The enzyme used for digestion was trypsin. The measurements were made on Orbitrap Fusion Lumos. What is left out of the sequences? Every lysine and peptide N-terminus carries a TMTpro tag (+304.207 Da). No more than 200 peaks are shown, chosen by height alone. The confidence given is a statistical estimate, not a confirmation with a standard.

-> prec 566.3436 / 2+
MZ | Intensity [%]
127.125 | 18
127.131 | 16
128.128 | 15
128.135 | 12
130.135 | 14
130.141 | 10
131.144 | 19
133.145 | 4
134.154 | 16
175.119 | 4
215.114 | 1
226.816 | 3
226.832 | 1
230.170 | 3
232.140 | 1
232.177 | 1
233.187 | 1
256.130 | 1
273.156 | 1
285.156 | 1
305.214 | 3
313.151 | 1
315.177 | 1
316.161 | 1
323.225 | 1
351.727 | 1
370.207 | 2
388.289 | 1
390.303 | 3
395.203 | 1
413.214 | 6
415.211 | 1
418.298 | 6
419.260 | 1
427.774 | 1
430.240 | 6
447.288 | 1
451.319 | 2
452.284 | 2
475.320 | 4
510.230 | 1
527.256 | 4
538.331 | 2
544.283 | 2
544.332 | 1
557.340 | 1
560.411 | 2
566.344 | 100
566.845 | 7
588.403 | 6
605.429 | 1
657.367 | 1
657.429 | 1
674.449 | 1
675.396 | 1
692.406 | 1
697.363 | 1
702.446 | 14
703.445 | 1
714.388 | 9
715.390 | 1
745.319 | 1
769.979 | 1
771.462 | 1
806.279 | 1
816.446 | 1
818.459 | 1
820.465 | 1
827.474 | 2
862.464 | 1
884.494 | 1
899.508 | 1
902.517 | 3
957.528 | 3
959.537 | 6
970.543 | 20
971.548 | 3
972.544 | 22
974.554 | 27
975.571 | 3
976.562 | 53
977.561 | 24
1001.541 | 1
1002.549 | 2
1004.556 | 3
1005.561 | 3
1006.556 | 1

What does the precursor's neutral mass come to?
In daltons, 1130.673, from (m/z − 1.00728) × 2.

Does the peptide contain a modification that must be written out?
No reportable modification.

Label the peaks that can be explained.
127.125 -> tag reporter, 127.131 -> tag reporter, 128.128 -> tag reporter, 128.135 -> tag reporter, 130.135 -> tag reporter, 130.141 -> tag reporter, 131.144 -> tag reporter, 133.145 -> tag reporter, 134.154 -> tag reporter, 175.119 -> y1, 215.114 -> y2-NH3, 232.140 -> y2, 256.130 -> int. PTG, 285.156 -> int. GLN, 305.214 -> tag ion, 313.151 -> int. NPT, 315.177 -> y3-H2O, 316.161 -> y3-NH3, 390.303 -> a1, 413.214 -> y4-NH3, 418.298 -> b1, 430.240 -> y4, 475.320 -> b2, 527.256 -> y5-NH3, 544.283 -> y5, 557.340 -> p-H2O++, 560.411 -> a3, 566.344 -> p++, 566.845 -> p++ M+1, 588.403 -> b3, 657.367 -> y6, 674.449 -> a4, 697.363 -> y7-NH3, 702.446 -> b4, 703.445 -> b4 M+1, 714.388 -> y7, 715.390 -> y7 M+1

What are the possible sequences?
IGLNPTGR, confident, 99%